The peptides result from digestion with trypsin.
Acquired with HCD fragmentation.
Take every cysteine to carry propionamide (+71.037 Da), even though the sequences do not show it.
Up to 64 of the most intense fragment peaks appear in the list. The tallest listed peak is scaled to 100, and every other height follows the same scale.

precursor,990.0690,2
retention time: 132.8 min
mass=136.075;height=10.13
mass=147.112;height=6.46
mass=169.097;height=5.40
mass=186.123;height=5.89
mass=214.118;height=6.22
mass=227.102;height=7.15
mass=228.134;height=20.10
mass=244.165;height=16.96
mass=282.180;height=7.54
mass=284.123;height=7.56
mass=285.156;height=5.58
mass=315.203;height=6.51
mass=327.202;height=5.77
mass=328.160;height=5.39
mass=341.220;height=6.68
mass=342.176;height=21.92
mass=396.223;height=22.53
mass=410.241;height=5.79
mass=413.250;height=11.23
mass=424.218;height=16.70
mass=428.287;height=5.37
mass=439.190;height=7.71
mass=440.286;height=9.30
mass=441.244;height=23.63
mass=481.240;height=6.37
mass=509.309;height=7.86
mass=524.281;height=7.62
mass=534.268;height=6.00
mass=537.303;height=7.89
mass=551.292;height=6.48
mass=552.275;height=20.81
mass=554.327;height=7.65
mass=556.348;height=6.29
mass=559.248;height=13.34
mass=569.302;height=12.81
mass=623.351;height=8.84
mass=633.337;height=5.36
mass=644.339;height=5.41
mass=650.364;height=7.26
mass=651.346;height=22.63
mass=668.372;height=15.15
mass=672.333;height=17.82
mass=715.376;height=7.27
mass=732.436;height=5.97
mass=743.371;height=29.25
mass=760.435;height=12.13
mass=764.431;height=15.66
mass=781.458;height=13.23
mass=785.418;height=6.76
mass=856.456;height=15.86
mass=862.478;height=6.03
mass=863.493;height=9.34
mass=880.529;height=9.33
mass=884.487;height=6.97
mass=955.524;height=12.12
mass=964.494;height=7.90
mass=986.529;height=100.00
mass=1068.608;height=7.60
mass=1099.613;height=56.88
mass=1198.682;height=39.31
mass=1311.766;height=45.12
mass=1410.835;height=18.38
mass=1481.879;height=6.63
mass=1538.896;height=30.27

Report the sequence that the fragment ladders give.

The precursor at m/z 990.0690 with charge 2+ has a neutral mass of 1978.123 Da.

y fragments, read from the C-terminus, starting with one water and one proton (19.018):
y1 147.112: +128.094 = K
y2 244.165: +97.053 = P
y3 315.203: +71.038 = A
y4 428.287: +113.084 = L/I
y5 556.348: +128.061 = Q
y7 760.435: +204.087 = a gap that fits F + G (order open)
y9 986.529: +226.094 = a gap that fits E + P (order open)
y10 1099.613: +113.084 = L/I
y11 1198.682: +99.069 = V
y12 1311.766: +113.084 = L/I
y13 1410.835: +99.069 = V
y14 1481.879: +71.044 = A
y15 1538.896: +57.017 = G
What remains between the final y ion and the whole peptide (MH+)? 440.23 = a stretch that the mass alone does not identify

b-ion series, N-terminus onward, starting at 1.007 (a proton):
b? 228.134: +227.127 = a gap that fits A + R, or L/I + N, or Q + V (order open)
b? 342.176: +114.042 = N
b? 441.244: +99.068 = V
b? 569.302: +128.058 = a gap that fits Q, or A + G (order open)
b? 668.372: +99.070 = V
b? 781.458: +113.086 = L/I
b? 880.529: +99.071 = V

From these steps alone: <227.127>NVGAVLVL<226.094><204.087>QLAPK. L is written for L/I.

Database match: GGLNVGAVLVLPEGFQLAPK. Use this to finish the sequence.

GGL weighs 227.127, for the gap of 227.127.
PE weighs 226.095, for the gap of 226.094.
GF weighs 204.090, for the gap of 204.087.
The peptide's calculated mass is 1978.125 Da.

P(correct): 99%
Assignments:
147.11  y1
169.10  internal-AP
186.12  internal-NV-CO
214.12  internal-NV
227.10  internal-PE
228.13  b3
244.17  y2
282.18  internal-LAP
284.12  internal-PEG
285.16  internal-GLN
315.20  y3
327.20  internal-LNV
341.22  internal-GAVL
342.18  b4
410.24  internal-QLAP
413.25  a5
424.22  b5-NH3
428.29  y4
441.24  b5
481.24  b6-NH3
551.29  b7-H2O
552.28  b7-NH3
556.35  y5
559.25  internal-PEGFQ
569.30  b7
650.36  b8-H2O
651.35  b8-NH3
668.37  b8
672.33  internal-PEGFQL
732.44  y14-H2O(2+)
760.44  y7
764.43  b9-NH3
781.46  b9
863.49  b10-NH3
880.53  b10
986.53  y9
1099.61  y10
1198.68  y11
1311.77  y12
1410.84  y13
1481.88  y14
1538.90  y15